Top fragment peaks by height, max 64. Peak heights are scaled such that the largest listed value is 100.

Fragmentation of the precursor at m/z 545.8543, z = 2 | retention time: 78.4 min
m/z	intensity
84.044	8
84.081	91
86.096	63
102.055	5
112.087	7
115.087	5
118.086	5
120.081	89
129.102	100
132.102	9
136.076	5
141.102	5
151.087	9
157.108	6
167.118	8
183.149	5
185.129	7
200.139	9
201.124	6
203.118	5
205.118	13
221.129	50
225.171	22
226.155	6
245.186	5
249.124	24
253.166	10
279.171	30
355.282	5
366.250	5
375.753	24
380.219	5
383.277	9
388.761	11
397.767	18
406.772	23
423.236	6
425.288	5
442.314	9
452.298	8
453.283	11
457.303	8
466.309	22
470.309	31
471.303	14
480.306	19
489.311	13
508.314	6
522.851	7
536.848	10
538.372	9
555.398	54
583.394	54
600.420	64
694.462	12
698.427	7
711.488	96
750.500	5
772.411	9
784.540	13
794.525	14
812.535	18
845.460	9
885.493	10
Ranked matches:
* RLLSIKTFL (99%)
Mods: none | Formula: C52H91N13O12 | Precursor mass error: +2.8 ppm | Matched intensity: 65% | Cleavages seen: 6 of 8 | Measured neutral mass: 1089.694 Da
Peak identities:
84.044	8	?
84.081	91	immonium K-NH3
86.096	63	immonium L/I
102.055	5	?
112.087	7	immonium R-NH3
115.087	5	?
118.086	5	?
120.081	89	immonium F
129.102	100	?
132.102	9	y1
136.076	5	?
141.102	5	?
151.087	9	?
157.108	6	?
167.118	8	?
183.149	5	?
185.129	7	?
200.139	9	?
201.124	6	int. LS
203.118	5	?
205.118	13	?
221.129	50	int. TF-CO
225.171	22	?
226.155	6	?
245.186	5	?
249.124	24	int. TF
253.166	10	b2-NH3
279.171	30	y2
355.282	5	a3
366.250	5	b3-NH3
375.753	24	?
380.219	5	y3
383.277	9	b3
388.761	11	?
397.767	18	b7-H2O++
406.772	23	b7++
423.236	6	?
425.288	5	?
442.314	9	a4
452.298	8	b4-H2O
453.283	11	b4-NH3
457.303	8	?
466.309	22	?
470.309	31	b4
471.303	14	b8-H2O++
480.306	19	b8++
489.311	13	?
508.314	6	y4
522.851	7	?
536.848	10	p-H2O++
538.372	9	?
555.398	54	a5
583.394	54	b5
600.420	64	?
694.462	12	b6-NH3
698.427	7	?
711.488	96	b6
750.500	5	?
772.411	9	?
784.540	13	a7
794.525	14	b7-H2O
812.535	18	b7
845.460	9	?
885.493	10	?

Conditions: This one is from Homo sapiens. The sample: run type: fraction series; strain: SK-N-MC expressing HLA-A*02:01; material: cells; health: Ewing sarcoma; treatment: interferon gamma; dose: 100 IU/mL; time: 24 h; extract: HLA class I peptides (bb7.2 immunoprecipitation); fraction: 5. No protease was used to prepare these peptides. Tandem mass spectra were obtained on Orbitrap Fusion by means of HCD fragmentation.